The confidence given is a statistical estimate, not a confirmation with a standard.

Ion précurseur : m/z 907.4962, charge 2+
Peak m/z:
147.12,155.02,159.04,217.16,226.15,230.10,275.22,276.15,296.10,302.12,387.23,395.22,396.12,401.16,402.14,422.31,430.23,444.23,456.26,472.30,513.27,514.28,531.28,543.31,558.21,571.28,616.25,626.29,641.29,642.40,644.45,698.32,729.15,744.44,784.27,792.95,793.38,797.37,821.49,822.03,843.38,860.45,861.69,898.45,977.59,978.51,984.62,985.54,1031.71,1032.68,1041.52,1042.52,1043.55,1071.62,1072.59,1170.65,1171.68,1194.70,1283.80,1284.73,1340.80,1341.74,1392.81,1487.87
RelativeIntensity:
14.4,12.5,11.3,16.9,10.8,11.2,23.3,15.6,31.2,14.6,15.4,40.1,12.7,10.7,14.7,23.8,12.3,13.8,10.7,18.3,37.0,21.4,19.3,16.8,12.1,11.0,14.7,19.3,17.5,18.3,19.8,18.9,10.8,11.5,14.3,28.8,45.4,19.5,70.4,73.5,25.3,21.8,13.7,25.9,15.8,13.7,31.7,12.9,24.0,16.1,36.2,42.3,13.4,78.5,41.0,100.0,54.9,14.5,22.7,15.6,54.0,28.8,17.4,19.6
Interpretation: TAGPFGIVSGTKFEFKK
Reliability: 0.99
Modifications: none
Formula: C86H132N20O23
Calculated monoisotopic mass: 1812.9774 Da
Intensity explained: 54%
Backbone bonds with an ion: 12 of 16
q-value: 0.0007
Precursor neutral mass: 1812.978 Da
Identified fragments:
m/z 147.12: y1
m/z 230.10: b3
m/z 275.22: y2
m/z 422.31: y3
m/z 456.26: b5-H2O
m/z 513.27: b6-H2O
m/z 531.28: b6
m/z 626.29: b7-H2O
m/z 642.40: y11 2+
m/z 644.45: b7
m/z 698.32: y5
m/z 744.44: y13 2+
m/z 793.38: y14 2+
m/z 821.49: y15 2+
m/z 898.45: precursor-H2O 2+
m/z 984.62: y8
m/z 985.54: y8 iso1
m/z 1071.62: y9
m/z 1072.59: y9 iso1
m/z 1170.65: y10
m/z 1171.68: y10 iso1
m/z 1283.80: y11
m/z 1284.73: y11 iso1
m/z 1340.80: y12
m/z 1341.74: y12 iso1
m/z 1392.81: b14
m/z 1487.87: y13

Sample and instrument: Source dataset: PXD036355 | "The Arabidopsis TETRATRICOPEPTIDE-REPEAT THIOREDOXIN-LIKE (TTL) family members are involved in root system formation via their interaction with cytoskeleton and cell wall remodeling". The sample comes from Arabidopsis thaliana. Experimental condition: material: seedlings (2-week-old); extract: anti-GFP immunoprecipitate. The digest was prepared with trypsin. MS used: Orbitrap Fusion. The fragment scans are low resolution (about ±0.5 m/z).